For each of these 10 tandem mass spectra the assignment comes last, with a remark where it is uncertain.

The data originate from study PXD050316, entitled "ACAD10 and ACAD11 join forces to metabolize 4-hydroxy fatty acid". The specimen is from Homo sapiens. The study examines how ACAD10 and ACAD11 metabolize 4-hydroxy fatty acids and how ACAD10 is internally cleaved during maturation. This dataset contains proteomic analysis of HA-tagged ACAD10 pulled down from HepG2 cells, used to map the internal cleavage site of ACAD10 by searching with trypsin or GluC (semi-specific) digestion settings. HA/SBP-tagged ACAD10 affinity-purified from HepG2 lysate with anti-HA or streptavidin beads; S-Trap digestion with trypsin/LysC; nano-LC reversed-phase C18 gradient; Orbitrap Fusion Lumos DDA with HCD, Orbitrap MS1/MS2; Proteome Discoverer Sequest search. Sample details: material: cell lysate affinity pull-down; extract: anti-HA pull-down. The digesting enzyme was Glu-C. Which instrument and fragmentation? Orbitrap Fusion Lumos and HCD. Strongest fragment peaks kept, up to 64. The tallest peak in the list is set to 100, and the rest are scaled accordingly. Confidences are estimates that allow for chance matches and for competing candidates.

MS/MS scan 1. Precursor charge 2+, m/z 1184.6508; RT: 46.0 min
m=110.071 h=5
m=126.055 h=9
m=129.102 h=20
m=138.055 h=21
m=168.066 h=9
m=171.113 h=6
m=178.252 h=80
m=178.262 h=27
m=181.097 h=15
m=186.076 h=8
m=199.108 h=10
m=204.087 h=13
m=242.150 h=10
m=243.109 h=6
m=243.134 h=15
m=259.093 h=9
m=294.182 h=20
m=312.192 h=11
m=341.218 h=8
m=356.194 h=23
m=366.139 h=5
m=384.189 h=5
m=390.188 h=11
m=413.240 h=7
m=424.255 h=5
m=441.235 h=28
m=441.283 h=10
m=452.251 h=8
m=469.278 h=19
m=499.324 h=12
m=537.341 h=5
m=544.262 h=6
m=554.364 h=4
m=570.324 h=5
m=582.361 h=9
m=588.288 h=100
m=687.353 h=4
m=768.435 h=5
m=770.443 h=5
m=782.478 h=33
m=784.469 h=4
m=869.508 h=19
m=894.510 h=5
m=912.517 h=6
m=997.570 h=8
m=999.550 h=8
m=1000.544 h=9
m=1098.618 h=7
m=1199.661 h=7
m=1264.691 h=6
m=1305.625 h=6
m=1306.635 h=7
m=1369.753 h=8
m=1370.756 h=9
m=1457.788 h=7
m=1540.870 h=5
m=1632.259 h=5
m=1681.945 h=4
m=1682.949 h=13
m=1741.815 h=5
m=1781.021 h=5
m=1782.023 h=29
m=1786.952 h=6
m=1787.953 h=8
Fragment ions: 588.288 -> y5+; 441.235 -> internal PTIE; 356.194 -> b3+; 294.182 -> internal PTI-H2O; 469.278 -> b4+; 312.192 -> internal PTI; 390.188 -> y3+; 242.150 -> b2+; 441.283 -> a4+; 582.361 -> b5+; 1370.756 -> y13+ iso1; 259.093 -> y2-H2O+; 341.218 -> internal NLL; 999.550 -> b9+; 1369.753 -> y13+; 452.251 -> b4-NH3+; 1787.953 -> y17+ iso1; 912.517 -> b8+; 1786.952 -> y17+; 1264.691 -> b12-H2O+; 1781.021 -> b17+; 894.510 -> b8-H2O+; 687.353 -> y6+; 554.364 -> a5+; 1681.945 -> b16+
Peptide call: LQNLLTTQSPSVKSLAVPTIEE
Match confidence: high
Bond coverage: 9 of 21 | Source protein: U3 small nucleolar RNA-associated protein 14 homolog A (UTP14A, Q9BVJ6)

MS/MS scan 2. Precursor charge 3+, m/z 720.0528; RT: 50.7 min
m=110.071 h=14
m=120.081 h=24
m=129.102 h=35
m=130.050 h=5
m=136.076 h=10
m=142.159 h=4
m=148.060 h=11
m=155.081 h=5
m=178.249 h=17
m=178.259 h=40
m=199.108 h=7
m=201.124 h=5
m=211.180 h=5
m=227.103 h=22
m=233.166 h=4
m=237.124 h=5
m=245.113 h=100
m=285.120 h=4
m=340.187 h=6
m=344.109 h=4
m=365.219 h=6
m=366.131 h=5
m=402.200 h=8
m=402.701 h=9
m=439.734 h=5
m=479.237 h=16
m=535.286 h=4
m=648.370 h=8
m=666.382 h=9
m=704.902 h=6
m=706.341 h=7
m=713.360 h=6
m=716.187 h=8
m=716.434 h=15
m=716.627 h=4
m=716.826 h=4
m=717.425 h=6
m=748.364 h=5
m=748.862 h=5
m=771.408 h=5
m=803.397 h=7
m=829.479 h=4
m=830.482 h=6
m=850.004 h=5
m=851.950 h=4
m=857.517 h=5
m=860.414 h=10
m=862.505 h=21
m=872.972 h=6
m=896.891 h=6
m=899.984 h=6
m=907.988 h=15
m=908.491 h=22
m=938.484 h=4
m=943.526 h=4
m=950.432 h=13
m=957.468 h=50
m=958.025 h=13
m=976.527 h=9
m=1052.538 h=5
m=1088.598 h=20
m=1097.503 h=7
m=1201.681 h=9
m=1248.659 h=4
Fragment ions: nothing assigned
Peptide call: unidentified

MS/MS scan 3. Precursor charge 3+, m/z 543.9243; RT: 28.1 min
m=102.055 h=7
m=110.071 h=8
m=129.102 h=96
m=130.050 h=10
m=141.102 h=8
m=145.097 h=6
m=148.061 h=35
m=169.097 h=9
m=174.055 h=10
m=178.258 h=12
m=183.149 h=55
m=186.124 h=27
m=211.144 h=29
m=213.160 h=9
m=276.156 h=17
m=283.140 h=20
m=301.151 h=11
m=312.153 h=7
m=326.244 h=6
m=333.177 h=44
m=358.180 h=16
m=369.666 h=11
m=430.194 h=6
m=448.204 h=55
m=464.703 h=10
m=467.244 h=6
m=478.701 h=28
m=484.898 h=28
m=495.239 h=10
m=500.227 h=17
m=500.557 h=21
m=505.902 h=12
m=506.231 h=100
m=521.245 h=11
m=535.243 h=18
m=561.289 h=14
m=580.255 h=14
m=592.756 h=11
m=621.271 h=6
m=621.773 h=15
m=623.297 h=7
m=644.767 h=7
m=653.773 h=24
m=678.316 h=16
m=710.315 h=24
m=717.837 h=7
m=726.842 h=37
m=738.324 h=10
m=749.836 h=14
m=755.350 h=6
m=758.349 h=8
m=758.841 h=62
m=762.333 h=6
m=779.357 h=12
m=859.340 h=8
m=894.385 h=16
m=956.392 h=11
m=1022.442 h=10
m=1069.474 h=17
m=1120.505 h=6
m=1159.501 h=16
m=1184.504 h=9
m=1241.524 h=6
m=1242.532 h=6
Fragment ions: nothing assigned
Peptide call: no confident match

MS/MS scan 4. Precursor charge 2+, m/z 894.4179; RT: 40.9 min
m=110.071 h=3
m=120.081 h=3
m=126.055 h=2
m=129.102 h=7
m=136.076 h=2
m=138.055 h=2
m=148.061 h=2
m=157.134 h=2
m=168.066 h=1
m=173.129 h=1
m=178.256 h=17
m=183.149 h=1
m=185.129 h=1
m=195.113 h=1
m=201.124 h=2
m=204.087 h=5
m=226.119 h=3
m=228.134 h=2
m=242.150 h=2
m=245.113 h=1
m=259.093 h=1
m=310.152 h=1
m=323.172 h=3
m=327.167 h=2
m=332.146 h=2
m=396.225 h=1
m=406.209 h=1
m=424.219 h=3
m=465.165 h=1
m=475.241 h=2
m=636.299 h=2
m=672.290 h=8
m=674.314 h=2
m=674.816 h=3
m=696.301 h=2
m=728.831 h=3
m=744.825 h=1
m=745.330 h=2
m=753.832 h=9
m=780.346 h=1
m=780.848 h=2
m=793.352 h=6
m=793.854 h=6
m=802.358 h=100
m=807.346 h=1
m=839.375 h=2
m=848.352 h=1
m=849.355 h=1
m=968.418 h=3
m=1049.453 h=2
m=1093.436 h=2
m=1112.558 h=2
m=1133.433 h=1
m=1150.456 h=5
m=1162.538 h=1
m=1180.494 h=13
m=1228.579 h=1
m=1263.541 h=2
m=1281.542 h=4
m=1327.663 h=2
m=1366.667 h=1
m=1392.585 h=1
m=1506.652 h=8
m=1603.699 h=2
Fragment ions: 1180.494 -> y11+; 1506.652 -> y14+; 1281.542 -> y12+; 968.418 -> y9+; 157.134 -> a2+; 1603.699 -> y15+; 148.061 -> y1+; 1263.541 -> y12-H2O+; 185.129 -> b2+; 1392.585 -> y13-NH3+; 1228.579 -> b12+
Peptide call: ALPPQTPDESLGPSDLE with a sodium ion in place of a proton (+21.982 Da); the site is not settled
Match confidence: low

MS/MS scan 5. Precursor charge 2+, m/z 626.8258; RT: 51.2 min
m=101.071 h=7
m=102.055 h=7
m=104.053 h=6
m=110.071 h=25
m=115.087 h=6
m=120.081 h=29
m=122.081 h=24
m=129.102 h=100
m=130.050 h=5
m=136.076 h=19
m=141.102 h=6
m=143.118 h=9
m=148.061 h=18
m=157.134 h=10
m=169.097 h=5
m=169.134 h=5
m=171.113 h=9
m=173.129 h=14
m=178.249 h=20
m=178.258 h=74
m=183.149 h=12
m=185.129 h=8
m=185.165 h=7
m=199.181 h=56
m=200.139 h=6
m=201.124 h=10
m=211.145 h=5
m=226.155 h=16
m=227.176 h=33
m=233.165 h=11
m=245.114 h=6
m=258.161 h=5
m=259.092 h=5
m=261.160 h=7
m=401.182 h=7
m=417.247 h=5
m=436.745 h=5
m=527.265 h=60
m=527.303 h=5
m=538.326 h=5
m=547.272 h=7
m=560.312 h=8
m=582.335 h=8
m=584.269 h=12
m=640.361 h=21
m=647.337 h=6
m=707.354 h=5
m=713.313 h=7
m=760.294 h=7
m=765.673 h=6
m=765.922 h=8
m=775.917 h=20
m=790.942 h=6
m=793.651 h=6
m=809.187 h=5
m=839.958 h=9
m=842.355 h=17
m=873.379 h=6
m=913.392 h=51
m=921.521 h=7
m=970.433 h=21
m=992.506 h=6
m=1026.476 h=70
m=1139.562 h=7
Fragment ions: 1026.476 -> y9+; 199.181 -> a2+; 913.392 -> y8+; 227.176 -> b2+; 120.081 -> immonium F; 148.061 -> y1+; 842.355 -> y7+; 102.055 -> immonium E; 1139.562 -> y10+; 713.313 -> y6+; 992.506 -> b9+; 130.050 -> y1-H2O+
Peptide call: LLLAEEPGFLE + a sodium ion in place of a proton (+21.982 Da) (site open)
Match confidence: high
Source protein: WD repeat-containing protein 46 (WDR46, O15213)

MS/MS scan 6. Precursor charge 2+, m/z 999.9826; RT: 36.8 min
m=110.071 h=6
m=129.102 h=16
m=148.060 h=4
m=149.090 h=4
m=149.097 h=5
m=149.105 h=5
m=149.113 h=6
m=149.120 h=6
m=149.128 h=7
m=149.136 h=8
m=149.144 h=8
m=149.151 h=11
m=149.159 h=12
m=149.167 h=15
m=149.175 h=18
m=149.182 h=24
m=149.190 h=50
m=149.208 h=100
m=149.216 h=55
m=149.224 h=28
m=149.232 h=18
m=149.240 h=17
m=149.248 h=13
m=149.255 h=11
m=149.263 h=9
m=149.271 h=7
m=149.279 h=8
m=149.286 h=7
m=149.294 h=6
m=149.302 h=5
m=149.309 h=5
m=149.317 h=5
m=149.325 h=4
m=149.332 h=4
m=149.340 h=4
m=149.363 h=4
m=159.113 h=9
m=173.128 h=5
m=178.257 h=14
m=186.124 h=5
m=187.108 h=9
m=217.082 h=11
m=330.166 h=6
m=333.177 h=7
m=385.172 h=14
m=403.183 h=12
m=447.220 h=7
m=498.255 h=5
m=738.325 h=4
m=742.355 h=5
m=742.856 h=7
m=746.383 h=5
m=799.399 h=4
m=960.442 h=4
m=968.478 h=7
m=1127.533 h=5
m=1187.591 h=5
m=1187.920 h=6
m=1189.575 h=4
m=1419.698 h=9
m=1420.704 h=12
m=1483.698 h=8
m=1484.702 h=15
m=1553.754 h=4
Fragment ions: 385.172 -> b4-H2O+; 1420.704 -> y12-CH4SO+ iso1; 403.183 -> b4+; 1419.698 -> y12-CH4SO+; 159.113 -> a2+; 187.108 -> b2+; 1483.698 -> y12+; 447.220 -> y4+; 742.856 -> y12++ iso1; 333.177 -> y3+; 110.071 -> immonium H; 746.383 -> y6+; 498.255 -> b5-H2O+; 742.355 -> y12++; 148.060 -> y1+
Peptide call: SVSELPIM(ox)HQDWLNGKE
Match confidence: high
Bond coverage: 7 of 16

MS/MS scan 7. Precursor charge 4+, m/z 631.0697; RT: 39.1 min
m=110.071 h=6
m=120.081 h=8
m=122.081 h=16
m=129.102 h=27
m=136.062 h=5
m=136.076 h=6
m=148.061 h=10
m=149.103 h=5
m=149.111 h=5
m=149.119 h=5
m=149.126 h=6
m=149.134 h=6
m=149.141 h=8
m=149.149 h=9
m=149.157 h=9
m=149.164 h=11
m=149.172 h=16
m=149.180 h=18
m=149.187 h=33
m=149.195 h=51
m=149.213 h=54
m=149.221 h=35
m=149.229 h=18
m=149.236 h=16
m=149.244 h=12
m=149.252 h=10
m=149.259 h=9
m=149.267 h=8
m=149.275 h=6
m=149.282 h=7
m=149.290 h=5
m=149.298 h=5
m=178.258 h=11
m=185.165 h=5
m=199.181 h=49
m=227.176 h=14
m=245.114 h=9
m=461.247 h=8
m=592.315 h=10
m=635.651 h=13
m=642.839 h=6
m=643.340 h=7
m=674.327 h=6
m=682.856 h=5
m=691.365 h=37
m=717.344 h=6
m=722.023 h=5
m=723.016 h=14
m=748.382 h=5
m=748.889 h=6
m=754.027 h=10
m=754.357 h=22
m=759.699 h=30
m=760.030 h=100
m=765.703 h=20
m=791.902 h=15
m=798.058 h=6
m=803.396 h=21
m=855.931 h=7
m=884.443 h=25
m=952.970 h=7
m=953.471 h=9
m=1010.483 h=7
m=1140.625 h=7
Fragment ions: 199.181 -> a2+; 691.365 -> y11++; 884.443 -> y15++; 803.396 -> y20+++; 765.703 -> y19+++; 791.902 -> y13++; 227.176 -> b2+; 723.016 -> y18+++; 635.651 -> y16+++; 592.315 -> y9++; 953.471 -> y16++ iso1; 120.081 -> immonium F; 461.247 -> y11+++; 855.931 -> y14++; 952.970 -> y16++; 643.340 -> y10++ iso1; 1010.483 -> y17++; 748.889 -> y12++ iso1; 642.839 -> y10++; 110.071 -> immonium H; 136.076 -> immonium Y; 682.856 -> y11-NH3++; 748.382 -> y12++
Peptide call: LLQFDHGQSNPTYYIRLANRD
Match confidence: very high
Bond coverage: 12 of 20 | Source protein: Acyl-CoA dehydrogenase family member 10 (ACAD10, Q6JQN1)

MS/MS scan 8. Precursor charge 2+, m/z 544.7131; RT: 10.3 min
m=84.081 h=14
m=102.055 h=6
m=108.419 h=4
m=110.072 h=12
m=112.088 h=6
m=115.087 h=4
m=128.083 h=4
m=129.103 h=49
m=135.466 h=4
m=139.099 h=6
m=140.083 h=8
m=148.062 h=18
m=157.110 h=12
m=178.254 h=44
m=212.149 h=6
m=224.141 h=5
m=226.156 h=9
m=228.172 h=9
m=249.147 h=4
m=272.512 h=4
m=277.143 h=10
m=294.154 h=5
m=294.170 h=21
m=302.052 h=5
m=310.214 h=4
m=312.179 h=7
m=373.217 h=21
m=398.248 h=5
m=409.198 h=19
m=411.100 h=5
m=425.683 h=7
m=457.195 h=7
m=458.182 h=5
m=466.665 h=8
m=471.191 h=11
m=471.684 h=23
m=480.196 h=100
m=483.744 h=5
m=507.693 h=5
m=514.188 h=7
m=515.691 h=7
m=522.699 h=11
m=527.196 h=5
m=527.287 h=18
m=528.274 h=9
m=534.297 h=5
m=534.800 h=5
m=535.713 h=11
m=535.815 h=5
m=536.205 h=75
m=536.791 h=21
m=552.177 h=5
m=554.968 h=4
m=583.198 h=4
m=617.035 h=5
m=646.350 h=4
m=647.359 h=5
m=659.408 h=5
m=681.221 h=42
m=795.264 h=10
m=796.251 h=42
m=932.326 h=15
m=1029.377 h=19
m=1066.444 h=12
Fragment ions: nothing assigned
Peptide call: none found

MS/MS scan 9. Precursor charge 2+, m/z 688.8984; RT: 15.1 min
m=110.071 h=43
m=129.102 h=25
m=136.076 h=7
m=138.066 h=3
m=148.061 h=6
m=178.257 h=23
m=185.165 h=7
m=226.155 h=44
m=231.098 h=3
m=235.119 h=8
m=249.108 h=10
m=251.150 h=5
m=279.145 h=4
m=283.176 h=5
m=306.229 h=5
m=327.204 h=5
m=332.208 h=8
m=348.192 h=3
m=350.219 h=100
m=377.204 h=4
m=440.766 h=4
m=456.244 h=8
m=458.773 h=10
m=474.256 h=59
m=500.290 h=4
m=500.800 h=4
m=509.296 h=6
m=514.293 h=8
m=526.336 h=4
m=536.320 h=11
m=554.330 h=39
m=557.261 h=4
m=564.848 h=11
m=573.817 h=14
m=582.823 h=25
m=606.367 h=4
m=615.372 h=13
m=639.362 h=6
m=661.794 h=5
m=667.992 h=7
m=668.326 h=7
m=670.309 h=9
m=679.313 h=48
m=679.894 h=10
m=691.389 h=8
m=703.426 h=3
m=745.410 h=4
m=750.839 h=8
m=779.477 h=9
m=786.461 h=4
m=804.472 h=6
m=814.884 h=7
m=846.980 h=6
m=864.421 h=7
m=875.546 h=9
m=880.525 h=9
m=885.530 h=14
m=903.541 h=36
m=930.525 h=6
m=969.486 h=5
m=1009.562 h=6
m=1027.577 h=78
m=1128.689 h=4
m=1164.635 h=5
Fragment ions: 350.219 -> b3+; 1027.577 -> y10+; 474.256 -> y4+; 226.155 -> internal PK; 110.071 -> immonium H; 554.330 -> internal PGKATV; 903.541 -> b9+; 582.823 -> y11++; 573.817 -> y11-H2O++; 885.530 -> b9-H2O+; 615.372 -> b12++; 564.848 -> b11++; 249.108 -> y2+; 679.894 -> p-H2O++; 875.546 -> a9+; 235.119 -> internal HP; 332.208 -> b3-H2O+; 456.244 -> y4-H2O+; 514.293 -> y10++; 185.165 -> a2+; 930.525 -> y9+; 639.362 -> y12++; 804.472 -> b8+; 148.061 -> y1+; 1009.562 -> y10-H2O+; 1164.635 -> y11+; 283.176 -> internal PGK; 251.150 -> internal LH; 327.204 -> internal PKT; 377.204 -> y3+; 606.367 -> b12-H2O++; 745.410 -> y7+; 786.461 -> b8-H2O+; 500.800 -> b10++; 1128.689 -> b11+; 231.098 -> y2-H2O+; 703.426 -> b7+
Peptide call: VLHPGKATVPKTE
Match confidence: very high
Bond coverage: 11 of 12 | Source protein: Small ribosomal subunit protein eS24 (RPS24, P62847)

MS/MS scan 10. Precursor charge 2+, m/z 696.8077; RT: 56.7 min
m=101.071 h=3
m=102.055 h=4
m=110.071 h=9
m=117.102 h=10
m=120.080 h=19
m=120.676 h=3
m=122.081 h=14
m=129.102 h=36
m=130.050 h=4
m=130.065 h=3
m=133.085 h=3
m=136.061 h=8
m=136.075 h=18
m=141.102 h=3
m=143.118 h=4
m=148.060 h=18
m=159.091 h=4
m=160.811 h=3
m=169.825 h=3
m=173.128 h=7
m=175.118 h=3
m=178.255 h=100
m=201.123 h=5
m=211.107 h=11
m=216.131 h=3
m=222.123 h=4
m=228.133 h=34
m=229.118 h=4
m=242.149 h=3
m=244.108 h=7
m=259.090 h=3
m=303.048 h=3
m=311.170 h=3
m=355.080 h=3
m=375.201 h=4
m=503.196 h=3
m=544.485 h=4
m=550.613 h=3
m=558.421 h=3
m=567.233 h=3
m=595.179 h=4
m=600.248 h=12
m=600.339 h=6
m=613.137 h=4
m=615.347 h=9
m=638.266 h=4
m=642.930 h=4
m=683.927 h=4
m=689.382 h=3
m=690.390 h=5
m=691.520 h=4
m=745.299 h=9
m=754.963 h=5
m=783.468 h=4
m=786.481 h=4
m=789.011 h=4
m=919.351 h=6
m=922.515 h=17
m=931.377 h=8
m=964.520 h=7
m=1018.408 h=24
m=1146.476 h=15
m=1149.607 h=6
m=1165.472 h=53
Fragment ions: 1165.472 -> y9+; 228.133 -> b2+; 1018.408 -> y8+; 120.080 -> immonium F; 148.060 -> y1+; 1146.476 -> b9+; 211.107 -> b2-NH3+; 745.299 -> y6+; 931.377 -> y7+; 375.201 -> b3+; 159.091 -> immonium W; 102.055 -> immonium E; 130.050 -> y1-H2O+; 229.118 -> y2-H2O+; 101.071 -> immonium Q
Peptide call: VQFSWFVDDVE + a sodium ion in place of a proton (+21.982 Da) (site open)
Match confidence: high